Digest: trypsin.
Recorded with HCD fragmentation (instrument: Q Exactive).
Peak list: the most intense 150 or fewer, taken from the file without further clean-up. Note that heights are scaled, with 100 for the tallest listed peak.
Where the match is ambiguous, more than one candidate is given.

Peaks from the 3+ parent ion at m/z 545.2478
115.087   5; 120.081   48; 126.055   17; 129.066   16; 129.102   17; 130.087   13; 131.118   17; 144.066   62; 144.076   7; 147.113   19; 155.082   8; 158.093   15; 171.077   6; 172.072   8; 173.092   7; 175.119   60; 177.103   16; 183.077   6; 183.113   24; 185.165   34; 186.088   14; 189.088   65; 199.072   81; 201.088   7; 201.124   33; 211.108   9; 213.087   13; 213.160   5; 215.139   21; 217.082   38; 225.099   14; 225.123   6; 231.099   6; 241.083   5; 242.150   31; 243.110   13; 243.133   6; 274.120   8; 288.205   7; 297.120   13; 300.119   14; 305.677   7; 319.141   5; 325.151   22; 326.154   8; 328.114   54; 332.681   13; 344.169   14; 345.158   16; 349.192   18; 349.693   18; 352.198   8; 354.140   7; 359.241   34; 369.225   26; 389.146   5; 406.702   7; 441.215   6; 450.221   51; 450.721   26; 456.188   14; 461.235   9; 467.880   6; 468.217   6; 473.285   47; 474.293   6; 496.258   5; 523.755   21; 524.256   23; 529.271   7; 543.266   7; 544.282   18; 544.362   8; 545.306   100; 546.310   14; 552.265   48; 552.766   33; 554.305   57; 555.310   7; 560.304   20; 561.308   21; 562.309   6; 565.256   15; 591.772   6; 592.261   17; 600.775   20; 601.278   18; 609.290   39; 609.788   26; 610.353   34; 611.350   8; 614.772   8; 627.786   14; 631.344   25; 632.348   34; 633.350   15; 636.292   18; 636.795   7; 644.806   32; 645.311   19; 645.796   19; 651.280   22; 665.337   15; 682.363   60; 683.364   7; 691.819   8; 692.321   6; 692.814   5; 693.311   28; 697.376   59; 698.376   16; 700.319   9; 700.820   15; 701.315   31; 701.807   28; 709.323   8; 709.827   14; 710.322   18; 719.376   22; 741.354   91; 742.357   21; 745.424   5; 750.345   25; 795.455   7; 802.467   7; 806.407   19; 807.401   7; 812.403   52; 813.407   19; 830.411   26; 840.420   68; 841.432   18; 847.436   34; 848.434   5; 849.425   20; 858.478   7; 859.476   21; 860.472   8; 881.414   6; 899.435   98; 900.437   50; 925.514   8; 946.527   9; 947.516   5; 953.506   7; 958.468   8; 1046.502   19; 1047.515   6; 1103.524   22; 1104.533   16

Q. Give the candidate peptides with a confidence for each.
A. DTEANGFSDSHNALR, probability 0.99

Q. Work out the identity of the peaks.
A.
120.081: F immonium
144.076: internal NG-CO
158.093: y1-NH3
172.072: internal NG
173.092: internal EA-CO
175.119: y1
183.077: internal EA-H2O
186.088: internal AN
189.088: a2
199.072: b2-H2O
201.088: internal EA
213.087: internal TE-H2O
217.082: b2
225.099: internal SH
231.099: internal TE
243.110: internal ANG
288.205: y2
305.677: y5++
319.141: internal NGF
328.114: b3-H2O
349.192: y6++
359.241: y3
406.702: y7++
441.215: y8-H2O++
450.221: y8++
450.721: y8++ isotope
473.285: y4
523.755: y9++
524.256: y9++ isotope
543.266: y10-H2O++
552.265: y10++
552.766: y10++ isotope
600.775: y11-NH3++
601.278: y11-NH3++ isotope
609.290: y11++
609.788: y11++ isotope
636.292: y12-NH3++
636.795: y12-NH3++ isotope
644.806: y12++
645.311: y12++ isotope
697.376: y6
698.376: y6 isotope
700.319: y13-H2O++
700.820: y13-NH3++
709.323: y13++
709.827: y13++ isotope
812.403: y7
813.407: y7 isotope
899.435: y8
900.437: y8 isotope
1046.502: y9
1103.524: y10
1104.533: y10 isotope

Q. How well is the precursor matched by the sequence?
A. Calculated m/z: 545.2449; error: +5.3 ppm.

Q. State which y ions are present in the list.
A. y1, y2, y3, y4, y5, y6, y7, y8, y9, y10, y11, y12 and y13.

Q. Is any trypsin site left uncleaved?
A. No missed cleavages.